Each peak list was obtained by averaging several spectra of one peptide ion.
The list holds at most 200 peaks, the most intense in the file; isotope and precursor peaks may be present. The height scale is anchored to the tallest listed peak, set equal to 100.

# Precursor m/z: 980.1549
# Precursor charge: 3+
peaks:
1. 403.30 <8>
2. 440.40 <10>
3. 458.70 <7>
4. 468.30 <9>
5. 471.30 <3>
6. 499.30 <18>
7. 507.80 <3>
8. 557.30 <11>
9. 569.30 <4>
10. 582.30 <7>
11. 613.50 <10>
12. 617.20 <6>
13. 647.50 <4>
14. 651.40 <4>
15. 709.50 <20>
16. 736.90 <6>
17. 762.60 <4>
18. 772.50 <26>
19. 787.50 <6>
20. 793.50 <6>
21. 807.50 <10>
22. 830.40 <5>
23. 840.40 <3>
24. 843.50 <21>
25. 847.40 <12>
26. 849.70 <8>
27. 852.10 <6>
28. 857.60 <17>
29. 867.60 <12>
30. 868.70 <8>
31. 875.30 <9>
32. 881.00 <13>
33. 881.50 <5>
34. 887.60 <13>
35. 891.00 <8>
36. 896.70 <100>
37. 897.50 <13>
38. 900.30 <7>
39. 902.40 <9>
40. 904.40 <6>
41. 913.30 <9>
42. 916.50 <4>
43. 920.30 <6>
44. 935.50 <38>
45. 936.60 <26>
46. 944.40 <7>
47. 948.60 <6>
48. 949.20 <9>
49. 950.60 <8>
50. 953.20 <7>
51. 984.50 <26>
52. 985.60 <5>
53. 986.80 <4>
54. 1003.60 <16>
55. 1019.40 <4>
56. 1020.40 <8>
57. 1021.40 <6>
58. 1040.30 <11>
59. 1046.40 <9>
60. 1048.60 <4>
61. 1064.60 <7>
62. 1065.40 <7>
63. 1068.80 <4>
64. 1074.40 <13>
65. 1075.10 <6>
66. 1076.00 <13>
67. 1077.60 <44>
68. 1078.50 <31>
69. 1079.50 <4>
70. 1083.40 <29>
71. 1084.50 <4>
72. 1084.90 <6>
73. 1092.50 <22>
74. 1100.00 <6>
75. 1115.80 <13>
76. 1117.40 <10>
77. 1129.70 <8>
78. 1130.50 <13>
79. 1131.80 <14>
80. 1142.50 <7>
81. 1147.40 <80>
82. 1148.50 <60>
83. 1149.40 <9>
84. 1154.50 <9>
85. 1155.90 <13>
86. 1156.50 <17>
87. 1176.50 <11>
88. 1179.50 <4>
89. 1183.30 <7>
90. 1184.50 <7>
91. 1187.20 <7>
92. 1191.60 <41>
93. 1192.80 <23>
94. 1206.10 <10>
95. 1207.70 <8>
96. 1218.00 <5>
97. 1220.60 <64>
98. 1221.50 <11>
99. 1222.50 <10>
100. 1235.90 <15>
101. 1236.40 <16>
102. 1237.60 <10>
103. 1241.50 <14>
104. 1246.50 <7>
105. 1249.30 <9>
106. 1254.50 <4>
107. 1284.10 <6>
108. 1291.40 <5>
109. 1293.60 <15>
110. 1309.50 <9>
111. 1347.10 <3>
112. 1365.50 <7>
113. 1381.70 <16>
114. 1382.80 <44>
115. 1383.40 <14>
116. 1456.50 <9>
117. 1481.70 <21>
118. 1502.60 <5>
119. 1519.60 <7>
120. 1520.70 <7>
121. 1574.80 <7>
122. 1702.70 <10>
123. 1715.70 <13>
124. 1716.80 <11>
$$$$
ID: MNIVVAQDLYPESLEGDEPEPLPQVR 90%
Calculated mass: 2937.4430 Da
Protein match: ADP compounds hydrolase NudE (nudE, P45799)
Protein positions: 124-149
Annotation:
y4	499.30
y6 +PL	709.50
y8 +PE	935.50
y8^2	468.30
y9 +E	1064.60
y10 +D	1179.50
y11 +G	1236.40
y12 +E	1365.50
y16^2	896.70
y19^2 +DLY	1092.50
y20^2 +Q	1156.50
y21^2 +A	1191.60
y22^2 +V	1241.50
y24^2 +IV	1347.10
b5	557.30
b9	984.50
b10 +Y	1147.40
b14^2	787.50
b15 +E	1702.70
b15^2	852.10
b20^2	1115.80
b22^2 +PL	1220.60
b25^2 +PQV	1382.80
y16-H2O^2	887.60
b10-NH3	1130.50
y8 M+1	936.60
b9 M+1	985.60
b10 M+1	1148.50
y11 M+1	1237.60

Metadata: Sample from Escherichia coli. Fragmentation: CID. Fragment m/z values are accurate only to about 0.5.